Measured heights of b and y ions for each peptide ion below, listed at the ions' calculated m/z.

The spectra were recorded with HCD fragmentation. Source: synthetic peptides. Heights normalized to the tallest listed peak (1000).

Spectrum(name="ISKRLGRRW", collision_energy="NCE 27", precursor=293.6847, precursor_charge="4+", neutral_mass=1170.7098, mzs=np.array([201.123,205.097,281.840,287.664,324.539,329.218,344.206,353.549,361.198,422.257,486.304]), intensities=np.array([2,2,6,3,41,4,14,1000,4,2,3]), assignment=["b2","y1","y6+++","y4++","y7+++","b3","y5++","y8+++","y2","y6++","y7++"])

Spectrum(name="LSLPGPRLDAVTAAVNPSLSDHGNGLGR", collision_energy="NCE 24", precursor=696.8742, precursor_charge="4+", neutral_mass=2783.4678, mzs=np.array([175.119,201.123,232.140,314.207,345.224,355.688,402.246,403.871,411.260,441.885,456.718,468.282,474.908,498.587,510.795,513.260,516.289,522.266,555.948,556.776,560.330,573.310,588.971,605.302,610.854,646.372,662.324,681.891,710.369,711.858,747.376,773.072,782.895,788.446,792.079,824.430,833.419,862.125,882.953,891.135,912.428,918.472,949.547,1020.584,1025.512,1112.544,1119.652,1209.597,1220.700,1323.640,1362.774]), intensities=np.array([20,207,17,37,5,21,15,36,10,32,18,10,19,11,68,27,28,14,69,45,40,52,7,708,52,50,518,58,49,347,353,24,260,14,56,1000,310,69,18,82,52,16,12,68,21,14,87,81,16,29,17]), assignment=["y1","b2","y2","b3","y3","y7++","y4","y12+++","b4","y13+++","y9++","b5","y14+++","y15+++","b10++","y10++","y5","y16+++","y17+++","y11++","b11++","y6","y18+++","y12++","b12++","b13++","y13++","b14++","y7","y14++","y15++","y23+++","y16++","b16++","y24+++","y25+++","y17++","y26+++","y18++","y27+++","y9","y19++","b9","b10","y10","y11","b11","y12","b12","y13","b14"])

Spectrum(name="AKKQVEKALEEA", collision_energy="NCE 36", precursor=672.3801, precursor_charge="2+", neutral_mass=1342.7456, mzs=np.array([200.139,219.098,328.234,442.272,456.293,498.814,555.361,563.335,627.856,636.862,660.356,684.404,789.399,812.499,883.536,888.467,996.620,1125.663,1144.621]), intensities=np.array([1000,240,399,662,542,235,255,312,296,274,368,729,338,279,273,466,312,334,326]), assignment=["b2","y2","b3","b8++","b4","b9++","b5","b10++","b11++","y11++","y6","b6","y7","b7","b8","y8","b9","b10","y10"])

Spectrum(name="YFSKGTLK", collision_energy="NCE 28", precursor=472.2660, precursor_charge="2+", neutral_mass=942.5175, mzs=np.array([147.113,260.197,311.139,361.245,390.734,398.171,418.266,546.361,633.393,684.335,780.461,797.419]), intensities=np.array([309,57,120,17,198,28,103,89,1000,19,437,101]), assignment=["y1","y2","b2","y3","y7++","b3","y4","y5","y6","b6","y7","b7"])

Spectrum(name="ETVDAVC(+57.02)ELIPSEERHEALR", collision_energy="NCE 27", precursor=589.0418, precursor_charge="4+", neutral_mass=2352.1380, mzs=np.array([175.119,231.098,330.166,359.240,391.225,408.542,445.193,446.237,455.746,516.230,520.268,563.784,580.290,612.310,613.312,615.298,625.342,636.991,668.852,675.334,708.357,725.394,775.329,789.915,869.931,904.372,919.465,954.983,1012.497,1017.456]), intensities=np.array([8,12,2,8,4,158,4,16,15,26,4,26,86,1000,238,27,3,10,138,13,8,90,9,87,80,39,7,4,4,24]), assignment=["y1","b2","b3","y3","y6++","y10+++","b4","y11+++","y7++","b5","y8++","y9++","y14+++","y10++","y15+++","b6","y5","y16+++","y11++","y17+++","y18+++","y12++","b7","y13++","y14++","b8","y15++","y16++","y17++","b9"])

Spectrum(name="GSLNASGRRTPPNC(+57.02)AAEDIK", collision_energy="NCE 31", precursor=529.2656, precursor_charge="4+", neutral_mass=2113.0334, mzs=np.array([145.061,147.113,258.145,260.197,288.155,334.181,372.188,372.193,375.224,403.689,436.897,490.241,500.768,504.266,557.763,557.946,575.304,581.625,619.639,646.341,654.842,657.334,686.338,686.345,734.857,770.376,806.371,870.416,920.414]), intensities=np.array([234,422,33,1000,50,27,27,27,115,26,62,63,82,219,30,27,855,153,869,388,716,905,73,73,284,95,123,23,33]), assignment=["b2","y1","b3","y2","y5++","b10+++","b4","b8++","y3","y7++","b13+++","b14+++","b10++","y4","y10++","y15+++","y5","y16+++","y17+++","y6","b13++","y18+++","y12++","y19+++","b14++","b15++","y7","b17++","y8"])

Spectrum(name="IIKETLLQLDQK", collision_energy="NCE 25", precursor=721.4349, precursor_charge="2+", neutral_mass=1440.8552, mzs=np.array([147.113,227.175,275.171,355.270,390.198,484.313,503.282,585.361,608.351,631.341,648.382,664.893,698.445,744.425,811.529,857.509,939.587,958.557,1052.671,1087.599,1167.698,1215.694,1295.757,1328.778]), intensities=np.array([46,110,269,50,100,135,96,95,1000,141,6,163,93,184,91,99,53,220,43,317,192,226,22,8]), assignment=["y1","b2","y2","b3","y3","b4","y4","b5","y10++","y5","b11++","y11++","b6","y6","b7","y7","b8","y8","b9","y9","b10","y10","b11","y11"])

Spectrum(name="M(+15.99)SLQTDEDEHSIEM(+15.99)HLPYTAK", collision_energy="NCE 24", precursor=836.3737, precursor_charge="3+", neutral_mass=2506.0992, mzs=np.array([147.113,235.075,348.159,476.217,488.750,579.314,692.398,721.858,843.893,964.904,965.928,1016.452,1080.481,1105.535,1137.023,1180.539]), intensities=np.array([98,451,418,95,68,334,67,95,73,83,354,1000,588,125,412,119]), assignment=["y1","b2","b3","b4","y8++","y5","y6","y12++","y14++","b16++","y16++","y17++","y18++","y9","y19++","y20++"])

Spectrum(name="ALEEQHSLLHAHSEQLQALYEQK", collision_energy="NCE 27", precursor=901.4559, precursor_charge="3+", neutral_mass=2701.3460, mzs=np.array([147.113,185.128,275.171,314.171,404.214,443.214,567.277,571.272,579.799,615.317,680.361,683.847,727.363,737.370,772.889,791.884,795.363,841.418,855.913,879.457,897.960,908.447,912.455,954.502,976.485,992.541,998.018,1012.003,1021.531,1066.548,1068.545,1120.600,1130.577,1150.077,1158.590,1195.098,1214.598,1229.627,1249.642,1259.620,1278.628,1336.674,1473.733]), intensities=np.array([503,751,826,409,395,257,860,274,281,296,590,907,315,971,376,526,283,630,657,648,334,197,551,492,967,277,886,1000,500,984,761,251,309,273,258,294,682,300,274,336,204,513,150]), assignment=["y1","b2","y2","b3","y3","b4","y4","b5","b10++","b11++","y5","b12++","b13++","y12++","y13++","b14++","b7","y14++","b15++","y7","y15++","b8","b16++","y16++","b17++","y8","y17++","b18++","b9","y18++","b19++","y9","y19++","b20++","b10","y20++","b21++","b11","y10","y21++","b22++","y11","y12"])

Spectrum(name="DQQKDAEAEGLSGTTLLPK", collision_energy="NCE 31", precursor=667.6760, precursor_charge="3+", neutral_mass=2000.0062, mzs=np.array([147.113,244.093,244.166,343.659,357.250,372.151,408.180,443.699,465.287,470.334,500.246,508.220,536.731,571.381,593.273,615.273,636.789,665.299,672.429,686.310,729.451,766.347,815.353,816.483,879.431,886.390,929.567,986.588,1015.433,1072.454,1115.631,1185.538]), intensities=np.array([266,275,1000,17,207,111,129,120,19,42,30,107,228,92,34,83,61,22,125,143,563,18,294,907,30,193,63,219,60,373,45,30]), assignment=["y1","b2","y2","b6++","y3","b3","b7++","b8++","y9++","y4","b4","b9++","b10++","y5","b11++","b5","b12++","b13++","y6","b6","y7","b15++","b7","y8","b17++","b8","y9","y10","b9","b10","y11","b11"])

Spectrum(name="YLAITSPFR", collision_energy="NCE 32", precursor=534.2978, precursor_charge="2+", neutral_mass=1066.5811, mzs=np.array([175.119,277.155,322.187,348.192,419.240,461.276,506.272,562.324,607.320,720.404,791.441,904.525]), intensities=np.array([27,367,3,201,50,5,112,3,477,275,1000,83]), assignment=["y1","b2","y2","b3","y3","b4","y4","b5","y5","y6","y7","y8"])